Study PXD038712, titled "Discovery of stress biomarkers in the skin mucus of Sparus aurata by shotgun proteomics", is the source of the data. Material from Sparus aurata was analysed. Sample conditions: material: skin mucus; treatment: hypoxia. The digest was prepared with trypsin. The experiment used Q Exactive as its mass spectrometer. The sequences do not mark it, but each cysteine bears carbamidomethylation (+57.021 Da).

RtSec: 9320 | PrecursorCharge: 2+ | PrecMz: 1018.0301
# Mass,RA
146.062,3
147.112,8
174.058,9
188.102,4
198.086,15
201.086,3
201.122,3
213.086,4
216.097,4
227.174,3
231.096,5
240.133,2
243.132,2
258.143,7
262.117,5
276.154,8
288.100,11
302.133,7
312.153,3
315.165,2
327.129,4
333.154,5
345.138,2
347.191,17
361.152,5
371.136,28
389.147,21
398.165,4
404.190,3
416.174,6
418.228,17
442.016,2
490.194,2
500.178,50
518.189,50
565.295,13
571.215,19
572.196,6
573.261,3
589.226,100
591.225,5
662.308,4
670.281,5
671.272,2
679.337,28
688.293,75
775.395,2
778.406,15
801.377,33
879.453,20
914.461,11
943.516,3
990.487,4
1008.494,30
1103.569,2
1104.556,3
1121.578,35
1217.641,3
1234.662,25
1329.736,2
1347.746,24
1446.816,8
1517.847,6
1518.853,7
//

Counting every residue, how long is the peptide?
Length: 18 residues.

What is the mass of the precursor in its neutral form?
2034.046 Da, obtained as 2 × (m/z − 1.00728).

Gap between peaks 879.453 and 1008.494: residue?
The two peaks differ by 129.041; this matches glutamate (E), residue mass 129.043.

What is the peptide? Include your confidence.
(+42.01)-MNTEAVLLLETVNFAAEK
Posterior probability: 90%
Could also be: n/a

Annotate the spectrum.
147.112  y1
276.154  y2
347.191  y3
418.228  y4
565.295  y5
679.337  y6
778.406  y7
879.453  y8
1008.494  y9
1121.578  y10
1234.662  y11
1347.746  y12
1446.816  y13
1517.847  y14
174.058  b1
288.100  b2
389.147  b3
518.189  b4
589.226  b5
688.293  b6
801.377  b7
914.461  b8
258.143  y2-H2O
662.308  y6-NH3
990.487  y9-H2O
1103.569  y10-H2O
1104.556  y10-NH3
1217.641  y11-NH3
1329.736  y12-H2O
371.136  b3-H2O
500.178  b4-H2O
571.215  b5-H2O
572.196  b5-NH3
670.281  b6-H2O
671.272  b6-NH3
146.062  a1
361.152  a3
490.194  a4
188.102  int. NT-CO
198.086  int. NT-H2O
201.086  int. EA
201.122  int. TV
213.086  int. TE-H2O
216.097  int. NT
227.174  int. LL
231.096  int. TE
243.132  int. LE
262.117  int. NF
302.133  int. TEA
315.165  int. TVN
327.129  int. NTE-H2O
333.154  int. NFA
345.138  int. NTE
404.190  int. NFAA
416.174  int. NTEA
1518.853  y14 M+1

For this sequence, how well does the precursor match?
Error +5.6 ppm vs. calculated m/z 1018.0244.

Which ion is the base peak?
You are looking at b5 at m/z 589.226, which corresponds to the first 5 residues (MNTEA), charge 1+.

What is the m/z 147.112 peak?
m/z: 147.112 | Ion: y1 | Description: the last residue (K), charge 1+